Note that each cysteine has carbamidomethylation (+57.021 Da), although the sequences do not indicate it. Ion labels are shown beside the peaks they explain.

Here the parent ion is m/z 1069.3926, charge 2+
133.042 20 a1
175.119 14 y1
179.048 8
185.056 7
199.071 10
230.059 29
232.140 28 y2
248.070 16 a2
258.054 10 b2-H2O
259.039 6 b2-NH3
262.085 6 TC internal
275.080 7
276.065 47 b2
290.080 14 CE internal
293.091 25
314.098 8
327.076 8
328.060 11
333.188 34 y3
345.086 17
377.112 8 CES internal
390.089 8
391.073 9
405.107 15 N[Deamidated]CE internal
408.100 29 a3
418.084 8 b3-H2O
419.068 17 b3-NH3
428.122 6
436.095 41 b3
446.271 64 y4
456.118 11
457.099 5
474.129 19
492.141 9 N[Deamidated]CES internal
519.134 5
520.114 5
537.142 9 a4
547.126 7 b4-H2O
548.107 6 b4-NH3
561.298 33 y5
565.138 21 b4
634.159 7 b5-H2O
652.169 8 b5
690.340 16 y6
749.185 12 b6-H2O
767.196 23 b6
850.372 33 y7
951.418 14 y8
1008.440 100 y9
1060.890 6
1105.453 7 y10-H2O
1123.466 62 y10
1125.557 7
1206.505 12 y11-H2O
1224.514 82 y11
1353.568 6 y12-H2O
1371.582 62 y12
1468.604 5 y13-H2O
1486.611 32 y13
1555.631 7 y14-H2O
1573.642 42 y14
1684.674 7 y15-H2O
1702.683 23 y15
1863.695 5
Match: CN[Deamidated]CESDFTDGTCEDLTGR [almost certain, 99%]
Calculated monoisotopic mass: 2136.7670 Da; Precursor mass error: +1.7 ppm; Explained intensity: 83%; Cleavages seen: 16 of 17; Organism: Homo sapiens

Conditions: This one is from Homo sapiens. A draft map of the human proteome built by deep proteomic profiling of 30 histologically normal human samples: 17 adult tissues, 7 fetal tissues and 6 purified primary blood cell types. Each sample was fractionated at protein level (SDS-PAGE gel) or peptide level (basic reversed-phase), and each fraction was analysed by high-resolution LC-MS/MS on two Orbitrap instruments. Sample details: clinical group: histologically normal; time: adult; material: gallbladder; extract: basic reversed-phase peptide fractionation; method: basic reversed-phase fractionation, LTQ Orbitrap Elite; fraction: 12. The sample was digested using trypsin. The technique used to fragment the peptides was HCD.